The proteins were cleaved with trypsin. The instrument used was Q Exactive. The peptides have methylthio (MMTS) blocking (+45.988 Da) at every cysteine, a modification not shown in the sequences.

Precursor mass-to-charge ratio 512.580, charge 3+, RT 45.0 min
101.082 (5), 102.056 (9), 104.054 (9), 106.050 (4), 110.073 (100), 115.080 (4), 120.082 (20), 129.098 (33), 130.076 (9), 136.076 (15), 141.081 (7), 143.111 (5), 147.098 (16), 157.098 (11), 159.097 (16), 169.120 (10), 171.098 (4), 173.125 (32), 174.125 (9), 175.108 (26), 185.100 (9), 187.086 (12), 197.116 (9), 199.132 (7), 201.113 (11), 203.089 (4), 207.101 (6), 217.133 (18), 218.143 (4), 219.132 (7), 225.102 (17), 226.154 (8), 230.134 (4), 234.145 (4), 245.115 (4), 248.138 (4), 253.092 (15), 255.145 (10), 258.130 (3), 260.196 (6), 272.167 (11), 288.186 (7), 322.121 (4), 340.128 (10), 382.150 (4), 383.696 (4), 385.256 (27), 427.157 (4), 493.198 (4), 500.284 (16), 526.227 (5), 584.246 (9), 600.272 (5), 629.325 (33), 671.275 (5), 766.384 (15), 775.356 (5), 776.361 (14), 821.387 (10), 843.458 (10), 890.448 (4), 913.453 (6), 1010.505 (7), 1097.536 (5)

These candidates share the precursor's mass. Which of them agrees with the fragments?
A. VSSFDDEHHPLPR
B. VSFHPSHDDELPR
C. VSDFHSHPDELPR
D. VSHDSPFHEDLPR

D (VSHDSPFHEDLPR). The number of matched b and y ions is 2 for A, 3 for B, 3 for C and 9 for D.

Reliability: 0.99
Ions assigned: 110.073 = H immonium, 629.325 = y5, 385.256 = y3, 120.082 = F immonium, 500.284 = y4, 766.384 = y6, 340.128 = SHD internal, 255.145 = y2-NH3, 102.056 = E immonium, 1010.505 = y8, 913.453 = y7, 526.227 = b5, 1097.536 = y9, 427.157 = SHDS internal, 383.696 = y6²⁺